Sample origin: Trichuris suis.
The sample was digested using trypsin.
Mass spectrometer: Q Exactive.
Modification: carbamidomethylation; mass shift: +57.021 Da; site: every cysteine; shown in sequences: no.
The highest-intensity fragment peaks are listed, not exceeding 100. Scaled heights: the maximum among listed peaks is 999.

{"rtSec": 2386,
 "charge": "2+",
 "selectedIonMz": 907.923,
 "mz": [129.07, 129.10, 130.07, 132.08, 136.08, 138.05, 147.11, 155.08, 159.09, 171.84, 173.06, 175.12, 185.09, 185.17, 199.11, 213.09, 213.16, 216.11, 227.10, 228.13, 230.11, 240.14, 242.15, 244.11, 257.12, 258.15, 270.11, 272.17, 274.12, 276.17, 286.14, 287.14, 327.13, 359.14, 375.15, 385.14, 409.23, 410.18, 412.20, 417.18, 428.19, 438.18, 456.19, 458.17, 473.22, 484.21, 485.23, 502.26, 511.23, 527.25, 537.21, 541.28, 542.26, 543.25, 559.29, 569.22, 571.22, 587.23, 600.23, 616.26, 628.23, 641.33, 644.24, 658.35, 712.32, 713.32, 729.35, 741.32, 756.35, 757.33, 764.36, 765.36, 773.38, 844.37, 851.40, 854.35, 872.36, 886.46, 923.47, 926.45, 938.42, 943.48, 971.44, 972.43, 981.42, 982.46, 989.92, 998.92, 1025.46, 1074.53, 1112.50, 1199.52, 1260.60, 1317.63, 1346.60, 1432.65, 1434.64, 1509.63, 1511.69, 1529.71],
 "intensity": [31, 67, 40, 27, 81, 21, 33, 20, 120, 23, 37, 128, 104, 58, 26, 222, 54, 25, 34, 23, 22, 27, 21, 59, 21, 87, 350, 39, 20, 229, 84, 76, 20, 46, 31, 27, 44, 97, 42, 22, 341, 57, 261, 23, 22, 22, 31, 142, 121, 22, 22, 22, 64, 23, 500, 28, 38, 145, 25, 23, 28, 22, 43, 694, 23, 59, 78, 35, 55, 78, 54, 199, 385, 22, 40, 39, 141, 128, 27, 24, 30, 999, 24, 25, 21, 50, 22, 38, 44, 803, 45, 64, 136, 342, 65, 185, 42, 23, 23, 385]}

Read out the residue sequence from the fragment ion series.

The precursor sits at m/z 907.923 with charge 2+, so the neutral mass is 1813.831 Da.

y series from the C-terminal end, starting value H2O + H+ (19.018):
y1 175.12: +156.10 = R
y2 276.17: +101.05 = T
y4 502.26: +226.09 = a gap that could be E + P
y5 559.29: +57.03 = G
y6 658.35: +99.06 = V
y7 773.38: +115.03 = D
y8 886.46: +113.08 = L/I
y9 943.48: +57.02 = G
y10 1074.53: +131.05 = M
y11 1260.60: +186.07 = W
y12 1317.63: +57.03 = G
y13 1432.65: +115.02 = D
y14 1529.71: +97.06 = P
Intact peptide (MH+) less the final y ion: 285.13 = a gap that could be E + R, or V + W

b series, N-terminal residue first, counted from a proton (1.007):
b2 173.06: +172.05 = a gap that could be D + G
b3 286.14: +113.08 = L/I
b ion 741.32: +455.18 = a stretch of undetermined residues
b ion 872.36: +131.04 = M

Together the steps give {172.05}LPDGWMGLDVG{226.09}TR, with each open stretch written as its mass. Read L as L or I.

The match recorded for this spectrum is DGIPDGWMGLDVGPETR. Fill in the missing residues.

172.05: DG, 172.048 by calculation
226.09: PE, 226.095 by calculation
Calculated mass 1813.830 Da; observed 1813.831 Da.

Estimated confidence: 0.99
Peak labels: 175.12 [y1], 276.17 [y2], 502.26 [y4], 559.29 [y5], 658.35 [y6], 773.38 [y7], 886.46 [y8], 943.48 [y9], 1074.53 [y10], 1260.60 [y11], 1317.63 [y12], 1432.65 [y13], 1529.71 [y14], 765.36 [y14²⁺], 173.06 [b2], 286.14 [b3], 741.32 [b7], 872.36 [b8], 485.23 [y4-NH3], 542.26 [y5-NH3], 641.33 [y6-NH3], 756.35 [y7-NH3], 926.45 [y9-NH3], 1511.69 [y14-H2O], 854.35 [b8-H2O], 258.15 [a3], 844.37 [a8], 155.08 [internal GP], 185.09 [internal PD-CO], 199.11 [internal PE-CO], 213.09 [internal PD], 216.11 [internal GW-CO], 227.10 [internal PE], 244.11 [internal GW], 270.11 [internal PDG], 359.14 [internal DGW], 375.15 [internal GWM], 417.18 [internal MGLD], 456.19 [internal PDGW], 587.23 [internal PDGWM], 159.09 [imm W]
Further peaks fit a co-eluting peptide: LVLSVSNNNLVQQILPETCYFSSSSSPEEHPR, charge 4, m/z 908.70; its peaks: 213.16 [b2], 272.17 [y2], 409.23 [y3], 851.40 [y7], 1025.46 [y9], 1112.50 [y10], 1199.52 [y11], 1346.60 [y12]